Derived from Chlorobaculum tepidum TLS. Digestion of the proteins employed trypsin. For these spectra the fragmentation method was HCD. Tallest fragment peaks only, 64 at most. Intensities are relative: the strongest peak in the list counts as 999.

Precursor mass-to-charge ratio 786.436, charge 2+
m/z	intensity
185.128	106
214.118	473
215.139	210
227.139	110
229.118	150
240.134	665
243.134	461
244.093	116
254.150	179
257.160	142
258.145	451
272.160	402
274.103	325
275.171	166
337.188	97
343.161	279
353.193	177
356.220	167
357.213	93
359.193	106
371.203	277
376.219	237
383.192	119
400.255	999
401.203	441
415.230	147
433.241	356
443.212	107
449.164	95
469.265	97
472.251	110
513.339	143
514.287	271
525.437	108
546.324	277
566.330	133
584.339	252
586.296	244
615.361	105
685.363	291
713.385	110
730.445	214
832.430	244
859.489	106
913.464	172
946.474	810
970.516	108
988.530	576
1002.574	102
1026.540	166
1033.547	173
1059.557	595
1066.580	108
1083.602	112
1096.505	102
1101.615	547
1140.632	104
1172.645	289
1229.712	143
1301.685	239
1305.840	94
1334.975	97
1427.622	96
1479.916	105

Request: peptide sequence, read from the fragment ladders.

With a charge of 2+, the precursor at m/z 786.436 amounts to 1570.857 Da as a neutral molecule.

For the y series, read from the C-terminus and start from water plus a proton (19.018):
y2 275.171: +256.153 = a gap consistent with K + Q
y3 376.219: +101.048 = T
y4 433.241: +57.022 = G
y5 546.324: +113.083 = L/I
y7 730.445: +184.121 = a gap consistent with A + L/I
y8 859.489: +129.044 = E
y9 988.530: +129.041 = E
y10 1101.615: +113.085 = L/I
y11 1229.712: +128.097 = K
Step from the last y ion to MH+: 342.15 = a gap that this step does not resolve

b-ion series, N-terminus onward, starting at 1.007 (a proton):
b? 214.118: +213.111 = a gap consistent with G + R, or N + V
b? 343.161: +129.043 = E
b? 584.339: +241.178 = a gap consistent with K + L/I
b? 713.385: +129.046 = E
b? 913.464: +200.079 = a gap consistent with A + E, or C + P
b? 1026.540: +113.076 = L/I

The complement of y 730.445 lies 71.04 from b 913.464: A

Partial sequence: [213.111 Da]EKLEEALLGT[256.153 Da]. Any L could be I.

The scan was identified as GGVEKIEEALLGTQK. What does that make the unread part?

213.111: GGV, 213.111 by calculation
256.153: QK, 256.154 by calculation
The whole peptide comes to 1570.857 Da, against 1570.857 measured.

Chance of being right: 0.99
Explained peaks:
275.171,y2
376.219,y3
433.241,y4
546.324,y5
730.445,y7
859.489,y8
988.530,y9
1101.615,y10
1229.712,y11
615.361,y11^2+
214.118,b3
343.161,b4
584.339,b6
713.385,b7
913.464,b9
1026.540,b10
257.160,y2-H2O
258.145,y2-NH3
359.193,y3-NH3
415.230,y4-H2O
357.213,y7-NH3^2+
970.516,y9-H2O
1083.602,y10-H2O
566.330,b6-H2O
254.150,internal LGT-H2O
272.160,internal LGT
443.212,internal IEEA